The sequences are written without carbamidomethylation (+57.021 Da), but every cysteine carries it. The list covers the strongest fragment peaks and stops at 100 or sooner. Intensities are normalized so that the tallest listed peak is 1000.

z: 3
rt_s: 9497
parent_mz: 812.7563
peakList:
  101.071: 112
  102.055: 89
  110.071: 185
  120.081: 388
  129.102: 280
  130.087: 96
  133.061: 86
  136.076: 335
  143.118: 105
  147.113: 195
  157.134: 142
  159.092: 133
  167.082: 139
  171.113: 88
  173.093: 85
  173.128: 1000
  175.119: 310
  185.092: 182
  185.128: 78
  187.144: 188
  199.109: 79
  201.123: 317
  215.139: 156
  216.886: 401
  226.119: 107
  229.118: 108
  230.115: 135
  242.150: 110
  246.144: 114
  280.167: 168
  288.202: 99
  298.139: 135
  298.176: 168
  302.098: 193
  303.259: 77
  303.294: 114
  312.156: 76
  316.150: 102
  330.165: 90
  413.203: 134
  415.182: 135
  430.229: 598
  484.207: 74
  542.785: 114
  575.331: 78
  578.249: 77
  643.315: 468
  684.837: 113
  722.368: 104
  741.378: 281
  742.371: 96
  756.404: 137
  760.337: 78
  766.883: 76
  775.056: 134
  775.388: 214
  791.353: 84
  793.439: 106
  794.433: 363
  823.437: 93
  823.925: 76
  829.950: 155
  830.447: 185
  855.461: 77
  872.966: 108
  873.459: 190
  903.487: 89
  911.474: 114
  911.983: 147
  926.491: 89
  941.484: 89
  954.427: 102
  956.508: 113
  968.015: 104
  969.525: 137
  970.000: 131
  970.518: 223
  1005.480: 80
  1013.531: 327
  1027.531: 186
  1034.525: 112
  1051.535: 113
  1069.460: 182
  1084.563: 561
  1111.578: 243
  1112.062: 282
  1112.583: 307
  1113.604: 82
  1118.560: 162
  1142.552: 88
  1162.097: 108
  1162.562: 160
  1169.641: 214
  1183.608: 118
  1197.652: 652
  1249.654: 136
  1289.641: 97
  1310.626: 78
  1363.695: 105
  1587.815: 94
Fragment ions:
mz,ion
175.119,y1
1289.641,y11
766.883,y13++
823.437,y14++
872.966,y15++
941.484,y16++
970.000,y17++
1034.525,y18++
722.368,y19+++
1111.578,y20++
741.378,y20+++
1162.097,y21++
775.056,y21+++
215.139,b2
187.144,a2
102.055,imm. E
110.071,imm. H
120.081,imm. F
775.388,y21+++ iso1
Likeliest peptide: ITGPEGHVLSRPEELEAEAVFR (highly likely, 90%)
Formula: C107H170N30O35 | Protein match: Dihydropyrimidinase-related protein 3 (DPYSL3, Q14195) | Protein positions: 217-238 | Protein's organism: Homo sapiens | Measured neutral mass: 2435.247 Da | Order not shown by the fragments: S10-R11, P12-F21

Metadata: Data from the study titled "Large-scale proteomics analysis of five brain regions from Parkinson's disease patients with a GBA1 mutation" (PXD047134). The sample was taken from Homo sapiens. The sample: material: brain tissue; clinical group: idiopathic Parkinson's disease. Protease: trypsin. Peptides were fragmented with HCD and the spectra were recorded on Q Exactive HF.